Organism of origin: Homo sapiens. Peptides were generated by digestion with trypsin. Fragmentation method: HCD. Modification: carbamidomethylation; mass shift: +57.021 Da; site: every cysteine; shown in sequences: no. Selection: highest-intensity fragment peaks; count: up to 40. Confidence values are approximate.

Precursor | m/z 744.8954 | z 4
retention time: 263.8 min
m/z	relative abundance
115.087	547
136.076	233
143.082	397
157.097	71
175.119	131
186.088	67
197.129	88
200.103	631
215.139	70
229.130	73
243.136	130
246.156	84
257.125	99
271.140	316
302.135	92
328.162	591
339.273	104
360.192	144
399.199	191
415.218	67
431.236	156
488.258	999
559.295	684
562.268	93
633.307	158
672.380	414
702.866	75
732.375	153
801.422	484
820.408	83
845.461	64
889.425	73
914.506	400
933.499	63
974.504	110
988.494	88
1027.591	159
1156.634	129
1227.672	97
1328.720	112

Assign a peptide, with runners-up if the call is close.
[+43.0058]-VGAGAPVYMAAVLEYLTAEILELAGNAAR (almost certain, 99%)

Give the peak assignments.
115.087 = a1 | 136.076 = Imm-Y | 143.082 = b1 | 175.119 = y1 | 186.088 = internal NA | 197.129 = internal PV | 200.103 = b2 | 215.139 = internal LT | 229.130 = y2-NH3 | 243.136 = internal LE | 246.156 = y2 | 257.125 = internal NAA | 271.140 = b3 | 302.135 = internal TAE | 328.162 = b4 | 360.192 = internal PVY | 399.199 = b5 | 415.218 = internal LTAE | 431.236 = y4 | 488.258 = y5 | 559.295 = y6 | 562.268 = internal PVYMA | 633.307 = internal PVYMAA | 672.380 = y7 | 801.422 = y8 | 889.425 = b9 | 914.506 = y9 | 1027.591 = y10 | 1156.634 = y11 | 1227.672 = y12 | 1328.720 = y13

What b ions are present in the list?
b1, b2, b3, b4, b5 and b9.

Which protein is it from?
Histone H2A type 2-A (H2AC18, Q6FI13), residues 44 to 72 (not unique: other genes encoding it, 1).

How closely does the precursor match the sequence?
The calculated m/z comes out at 744.8929, for an error of +3.3 ppm.

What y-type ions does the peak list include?
y1, y2, y4, y5, y6, y7, y8, y9, y10, y11, y12 and y13.